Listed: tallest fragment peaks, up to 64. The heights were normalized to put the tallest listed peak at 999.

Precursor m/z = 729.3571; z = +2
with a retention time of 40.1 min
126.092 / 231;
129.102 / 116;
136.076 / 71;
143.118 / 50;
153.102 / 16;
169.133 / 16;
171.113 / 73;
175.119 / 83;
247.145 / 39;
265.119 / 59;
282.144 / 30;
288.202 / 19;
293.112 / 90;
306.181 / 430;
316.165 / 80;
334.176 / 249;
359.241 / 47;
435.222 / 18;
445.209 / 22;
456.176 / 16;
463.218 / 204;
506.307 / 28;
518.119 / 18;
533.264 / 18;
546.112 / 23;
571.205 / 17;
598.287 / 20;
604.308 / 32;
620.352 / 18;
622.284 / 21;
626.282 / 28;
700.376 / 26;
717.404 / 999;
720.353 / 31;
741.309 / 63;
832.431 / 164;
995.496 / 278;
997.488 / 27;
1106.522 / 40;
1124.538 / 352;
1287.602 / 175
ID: (+42.01)-KYEYDPNFAIR, 0.98
Modified residues: acetylation on the N-terminus
Elemental formula: C68H96N16O20
Theoretical neutral mass: 1456.6987 Da
Precursor error: +0.7 ppm
Cleavages seen: 10 of 10
Protein match: 5'-nucleotidase domain-containing protein 3 (NT5DC3, Q86UY8)
Organism: Homo sapiens
Precursor neutral mass: 1456.700 Da
Marked peaks: {"y6": 717.404, "a2": 306.181, "y9": 1124.538, "y8": 995.496, "b2": 334.176, "b3": 463.218, "y10": 1287.602, "y7": 832.431, "internal YE": 293.112, "y1": 175.119, "b2-H2O": 316.165, "b1": 171.113, "Imm-Y": 136.076, "b5": 741.309, "internal YE-CO": 265.119, "a1": 143.118, "y3": 359.241, "y9-H2O": 1106.522, "prec-H2O++": 720.353, "y4": 506.307, "b4": 626.282, "y6-NH3": 700.376, "b3-H2O": 445.209, "a4": 598.287, "y2": 288.202, "a3": 435.222, "y5": 620.352, "internal YEYD": 571.205, "internal YEY": 456.176}

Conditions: The sample originates from Homo sapiens. Enzyme used for proteolysis: trypsin. The data were collected using HCD fragmentation.